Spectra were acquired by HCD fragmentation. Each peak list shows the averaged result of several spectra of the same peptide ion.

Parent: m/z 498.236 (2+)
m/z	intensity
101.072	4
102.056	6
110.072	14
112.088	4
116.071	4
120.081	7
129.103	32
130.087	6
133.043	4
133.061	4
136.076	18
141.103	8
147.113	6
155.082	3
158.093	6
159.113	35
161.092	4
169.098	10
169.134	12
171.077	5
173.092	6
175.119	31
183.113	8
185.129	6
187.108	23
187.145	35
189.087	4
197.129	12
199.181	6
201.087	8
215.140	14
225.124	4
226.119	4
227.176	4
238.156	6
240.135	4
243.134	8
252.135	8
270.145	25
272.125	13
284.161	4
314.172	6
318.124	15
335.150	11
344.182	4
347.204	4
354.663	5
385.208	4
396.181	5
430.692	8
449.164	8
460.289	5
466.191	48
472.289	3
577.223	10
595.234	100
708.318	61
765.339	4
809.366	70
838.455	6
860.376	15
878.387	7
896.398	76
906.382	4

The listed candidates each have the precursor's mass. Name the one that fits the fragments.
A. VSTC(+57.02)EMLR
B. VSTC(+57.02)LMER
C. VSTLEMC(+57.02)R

C; VSTLEMC(+57.02)R.

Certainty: confident
Marked peaks: 102.056 = imm E, 112.088 = imm R-NH3, 133.043 = imm C(cam), 158.093 = y1-NH3, 159.113 = a2, 161.092 = int(ST-CO), 169.098 = b2-H2O, 171.077 = int(ST-H2O), 175.119 = y1, 187.108 = b2, 187.145 = int(TL-CO), 189.087 = int(ST), 197.129 = int(TL-H2O), 215.140 = int(TL), 225.124 = int(LE-H2O), 243.134 = int(LE), 270.145 = b3-H2O, 318.124 = y2-NH3, 335.150 = y2, 344.182 = int(TLE), 354.663 = y5^2+, 396.181 = y6-H2O^2+, 449.164 = y3-NH3, 466.191 = y3, 577.223 = y4-H2O, 595.234 = y4, 708.318 = y5, 809.366 = y6, 878.387 = y7-H2O, 896.398 = y7